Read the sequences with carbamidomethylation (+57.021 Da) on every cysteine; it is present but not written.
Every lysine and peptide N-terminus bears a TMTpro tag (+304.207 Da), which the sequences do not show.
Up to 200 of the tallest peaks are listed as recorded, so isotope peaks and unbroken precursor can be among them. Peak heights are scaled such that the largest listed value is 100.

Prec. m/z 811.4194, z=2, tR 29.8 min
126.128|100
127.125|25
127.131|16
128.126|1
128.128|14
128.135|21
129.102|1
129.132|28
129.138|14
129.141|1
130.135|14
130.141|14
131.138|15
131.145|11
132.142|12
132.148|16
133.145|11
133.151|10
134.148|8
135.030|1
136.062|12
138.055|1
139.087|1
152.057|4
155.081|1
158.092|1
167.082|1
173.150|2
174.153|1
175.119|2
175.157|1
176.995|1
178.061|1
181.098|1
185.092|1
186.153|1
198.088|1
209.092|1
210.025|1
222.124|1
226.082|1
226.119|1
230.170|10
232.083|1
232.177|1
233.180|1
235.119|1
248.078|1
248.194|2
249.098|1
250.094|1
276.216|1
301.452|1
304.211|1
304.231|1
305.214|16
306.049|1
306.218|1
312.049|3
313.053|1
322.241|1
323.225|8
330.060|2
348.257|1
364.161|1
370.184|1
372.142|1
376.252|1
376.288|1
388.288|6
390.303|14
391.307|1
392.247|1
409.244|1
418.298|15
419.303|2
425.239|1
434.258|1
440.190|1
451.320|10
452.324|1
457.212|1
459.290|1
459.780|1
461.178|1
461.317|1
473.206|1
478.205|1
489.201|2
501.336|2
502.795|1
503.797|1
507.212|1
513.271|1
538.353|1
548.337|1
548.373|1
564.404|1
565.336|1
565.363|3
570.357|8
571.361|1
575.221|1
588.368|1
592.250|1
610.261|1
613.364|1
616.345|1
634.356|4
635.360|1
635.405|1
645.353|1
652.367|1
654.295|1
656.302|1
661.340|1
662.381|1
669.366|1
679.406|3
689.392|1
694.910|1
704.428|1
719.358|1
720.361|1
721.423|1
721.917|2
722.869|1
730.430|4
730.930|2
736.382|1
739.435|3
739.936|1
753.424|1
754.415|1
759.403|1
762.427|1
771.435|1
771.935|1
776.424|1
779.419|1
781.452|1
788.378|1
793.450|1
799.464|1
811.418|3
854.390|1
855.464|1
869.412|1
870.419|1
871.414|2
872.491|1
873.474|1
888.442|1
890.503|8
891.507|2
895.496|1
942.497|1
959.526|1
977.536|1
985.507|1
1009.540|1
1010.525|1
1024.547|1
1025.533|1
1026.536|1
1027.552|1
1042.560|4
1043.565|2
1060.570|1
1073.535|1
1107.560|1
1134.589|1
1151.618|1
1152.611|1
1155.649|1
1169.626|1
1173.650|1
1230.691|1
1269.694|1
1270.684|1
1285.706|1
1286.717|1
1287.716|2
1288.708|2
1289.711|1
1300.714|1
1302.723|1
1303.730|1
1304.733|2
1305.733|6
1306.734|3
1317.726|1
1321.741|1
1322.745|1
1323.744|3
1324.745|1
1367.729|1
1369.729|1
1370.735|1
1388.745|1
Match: IM[Oxidation]S[Phospho]PNNNK, 0.99
Modifications: oxidation on M2 and phosphorylation on S3; Elemental formula: C53[13C]14H115N14[15N]4O23PS; Error: +3.1 ppm; Explained intensity: 71%; Backbone bonds with an ion: 7 of 7; Organism: Mus musculus; Residues whose order the peaks leave open: none
Ions assigned: 126.128 -> reporter | 127.125 -> reporter | 127.131 -> reporter | 128.126 -> reporter | 128.128 -> reporter | 128.135 -> reporter | 129.132 -> reporter | 129.138 -> reporter | 129.141 -> reporter | 130.135 -> reporter | 130.141 -> reporter | 131.138 -> reporter | 131.145 -> reporter | 132.142 -> reporter | 132.148 -> reporter | 133.145 -> reporter | 133.151 -> reporter | 134.148 -> reporter | 305.214 -> intact tag | 306.218 -> intact tag isotope | 390.303 -> a1 | 391.307 -> a1 isotope | 418.298 -> b1 | 419.303 -> b1 isotope | 440.190 -> int. PNNN | 451.320 -> y1 | 452.324 -> y1 isotope | 501.336 -> b2-CH4SO | 548.337 -> y2-NH3 | 565.336 -> b2 | 565.363 -> y2 | 634.356 -> b3-H3PO4 | 635.360 -> b3-H3PO4 isotope | 662.381 -> y3-NH3 | 679.406 -> y3 | 762.427 -> prec-H3PO4^2+ | 776.424 -> y4-NH3 | 779.419 -> prec-CH4SO^2+ | 793.450 -> y4 | 811.418 -> prec^2+ | 873.474 -> y5-NH3 | 890.503 -> y5 | 891.507 -> y5 isotope | 959.526 -> y6-H3PO4 | 1073.535 -> b7-H3PO4

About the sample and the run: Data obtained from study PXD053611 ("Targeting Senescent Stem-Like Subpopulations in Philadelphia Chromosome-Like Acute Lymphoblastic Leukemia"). Sample species: Mus musculus. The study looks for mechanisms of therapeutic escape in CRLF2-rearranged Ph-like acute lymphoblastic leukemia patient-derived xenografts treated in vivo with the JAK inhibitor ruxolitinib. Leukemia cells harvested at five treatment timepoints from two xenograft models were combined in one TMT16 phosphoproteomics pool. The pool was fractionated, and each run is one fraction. Recorded for this sample: run type: fraction series; material: leukemia cells from xenograft; health: CRLF2-rearranged Ph-like B-cell acute lymphoblastic leukemia; treatment: ruxolitinib in vivo; extract: TiO2 phosphopeptide enrichment; mixed channels: ruxolitinib 0, 3, 7, 28, 56 days in two xenograft models; fraction: 18. Protein cleavage by trypsin. Peptides were fragmented with HCD and the spectra were recorded on Q Exactive HF.